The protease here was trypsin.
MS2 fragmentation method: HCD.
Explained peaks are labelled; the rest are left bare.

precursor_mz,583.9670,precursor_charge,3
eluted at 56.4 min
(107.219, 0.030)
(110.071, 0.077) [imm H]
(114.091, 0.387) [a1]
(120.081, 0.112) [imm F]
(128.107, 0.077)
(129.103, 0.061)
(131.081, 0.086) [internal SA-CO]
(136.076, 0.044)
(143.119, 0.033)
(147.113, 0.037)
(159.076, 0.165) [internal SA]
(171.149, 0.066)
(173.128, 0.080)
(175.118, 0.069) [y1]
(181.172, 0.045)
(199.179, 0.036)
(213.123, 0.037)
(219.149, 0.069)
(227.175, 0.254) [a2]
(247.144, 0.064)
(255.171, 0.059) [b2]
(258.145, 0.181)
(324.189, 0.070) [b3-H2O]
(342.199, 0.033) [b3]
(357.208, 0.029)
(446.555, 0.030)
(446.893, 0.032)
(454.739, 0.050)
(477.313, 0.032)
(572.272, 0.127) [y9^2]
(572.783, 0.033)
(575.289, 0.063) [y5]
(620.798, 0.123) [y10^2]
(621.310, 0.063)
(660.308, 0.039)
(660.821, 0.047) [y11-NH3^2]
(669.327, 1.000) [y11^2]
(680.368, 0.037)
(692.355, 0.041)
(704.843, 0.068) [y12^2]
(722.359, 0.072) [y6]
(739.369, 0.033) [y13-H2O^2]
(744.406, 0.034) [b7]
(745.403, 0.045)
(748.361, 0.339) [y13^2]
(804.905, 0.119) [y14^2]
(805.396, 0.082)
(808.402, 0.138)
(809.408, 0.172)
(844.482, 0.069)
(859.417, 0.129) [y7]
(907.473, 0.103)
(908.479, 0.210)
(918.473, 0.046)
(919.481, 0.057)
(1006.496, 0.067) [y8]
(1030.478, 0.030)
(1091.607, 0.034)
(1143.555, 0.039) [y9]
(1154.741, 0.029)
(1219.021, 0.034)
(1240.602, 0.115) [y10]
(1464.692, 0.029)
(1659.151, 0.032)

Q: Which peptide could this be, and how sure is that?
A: (+42.01)-VLSAPPHFHFGQTNR
Conf.: 99%
Other contenders: none in contention

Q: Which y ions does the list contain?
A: y1, y5, y6, y7, y8, y9, y10, y11, y12, y13 and y14.

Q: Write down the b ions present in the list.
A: b2, b3 and b7.

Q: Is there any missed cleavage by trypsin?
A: No.